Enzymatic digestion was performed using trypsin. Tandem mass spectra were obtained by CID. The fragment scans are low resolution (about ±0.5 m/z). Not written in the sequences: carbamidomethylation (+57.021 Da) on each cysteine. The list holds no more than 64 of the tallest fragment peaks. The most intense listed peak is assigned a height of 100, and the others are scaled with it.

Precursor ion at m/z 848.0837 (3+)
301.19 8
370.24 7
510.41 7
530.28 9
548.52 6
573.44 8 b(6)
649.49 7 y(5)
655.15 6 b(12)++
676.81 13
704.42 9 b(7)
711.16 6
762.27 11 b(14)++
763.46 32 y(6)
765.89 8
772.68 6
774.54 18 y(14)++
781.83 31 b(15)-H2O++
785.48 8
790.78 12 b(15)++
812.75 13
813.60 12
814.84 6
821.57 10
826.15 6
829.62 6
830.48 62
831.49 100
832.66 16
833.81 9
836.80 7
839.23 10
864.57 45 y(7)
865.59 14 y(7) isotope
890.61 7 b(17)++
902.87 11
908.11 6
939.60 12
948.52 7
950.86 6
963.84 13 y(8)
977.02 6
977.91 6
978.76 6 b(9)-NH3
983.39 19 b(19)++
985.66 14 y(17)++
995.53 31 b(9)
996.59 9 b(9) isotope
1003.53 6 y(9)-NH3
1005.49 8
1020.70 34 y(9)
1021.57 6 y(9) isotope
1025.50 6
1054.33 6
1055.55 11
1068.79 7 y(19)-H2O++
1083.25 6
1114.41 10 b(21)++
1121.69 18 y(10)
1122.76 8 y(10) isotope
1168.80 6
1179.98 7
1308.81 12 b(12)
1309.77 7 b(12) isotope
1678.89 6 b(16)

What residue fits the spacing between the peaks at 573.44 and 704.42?
The peaks are 130.98 apart, matching methionine (M) with residue mass 131.04.

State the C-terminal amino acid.
Arginine, symbol R.

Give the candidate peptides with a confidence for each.
AGLFLAMQYPSEITGVTNADFMR[Label:13C(6)15N(4)]
Probability correct: 99%

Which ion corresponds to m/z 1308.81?
The peak at m/z 1308.81 is b(12): the first 12 residues (AGLFLAMQYPSE), charge 1+.

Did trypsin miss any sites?
Count: 0.

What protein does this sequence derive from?
FeS assembly ATPase SufC (sufC, A0A0H3K7Q2), residues 81 to 103.